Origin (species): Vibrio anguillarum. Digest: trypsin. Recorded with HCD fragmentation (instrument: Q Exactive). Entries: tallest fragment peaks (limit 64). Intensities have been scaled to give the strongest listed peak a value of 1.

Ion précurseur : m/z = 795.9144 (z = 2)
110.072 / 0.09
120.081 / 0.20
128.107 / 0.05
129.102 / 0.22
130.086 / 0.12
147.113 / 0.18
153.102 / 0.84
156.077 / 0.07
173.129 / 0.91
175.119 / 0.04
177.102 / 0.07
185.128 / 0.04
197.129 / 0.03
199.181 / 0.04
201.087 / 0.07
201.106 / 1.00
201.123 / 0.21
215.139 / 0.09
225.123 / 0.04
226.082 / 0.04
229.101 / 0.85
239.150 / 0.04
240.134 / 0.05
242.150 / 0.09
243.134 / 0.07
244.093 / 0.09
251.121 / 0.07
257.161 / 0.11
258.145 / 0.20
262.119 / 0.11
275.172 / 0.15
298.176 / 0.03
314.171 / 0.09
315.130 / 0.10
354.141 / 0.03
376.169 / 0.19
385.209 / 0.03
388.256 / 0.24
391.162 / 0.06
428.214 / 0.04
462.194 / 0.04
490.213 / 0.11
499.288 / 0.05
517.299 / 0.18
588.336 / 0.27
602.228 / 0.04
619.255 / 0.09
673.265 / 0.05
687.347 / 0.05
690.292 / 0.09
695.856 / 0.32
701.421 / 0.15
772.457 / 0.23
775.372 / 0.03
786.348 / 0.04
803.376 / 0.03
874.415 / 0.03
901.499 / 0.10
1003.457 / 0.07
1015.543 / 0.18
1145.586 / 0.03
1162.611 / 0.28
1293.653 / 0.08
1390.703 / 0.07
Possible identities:
1) TVPMFNEALAELQK | confident
PTMs: none | Error: +1.2 ppm | Backbone bonds with an ion: 12 of 13 | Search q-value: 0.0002 | From protein: Small ribosomal subunit protein uS2 (rpsB, A0A289GDV8) | Location: 46-59 | Species: Vibrio anguillarum | Observed mass: 1589.814 Da | Order taken from the database: T1-V2
Fragment assignments:
Imm-F 120.081
y1-H2O 129.102
y1-NH3 130.086
y1 147.113
a2 173.129
int AL 185.128
int VP 197.129
int EA 201.087
int PM-CO 201.106
b2 201.123
int EL-CO 215.139
int EL-H2O 225.123
int NE-H2O 226.082
int PM 229.101
int LQ 242.150
int EL 243.134
int NE 244.093
y2-H2O 257.161
y2-NH3 258.145
int FN 262.119
y2 275.172
b3 298.176
int EAL 314.171
int NEA 315.130
int PMF 376.169
int EALA 385.209
y3 388.256
int FNE 391.162
int NEAL 428.214
int PMFN 490.213
y4-H2O 499.288
y4 517.299
y5 588.336
int PMFNE 619.255
y12-NH3++ 687.347
int PMFNEA 690.292
y12++ 695.856
y6 701.421
y7 772.457
y8 901.499
y9 1015.543
y10-NH3 1145.586
y10 1162.611
y11 1293.653
y12 1390.703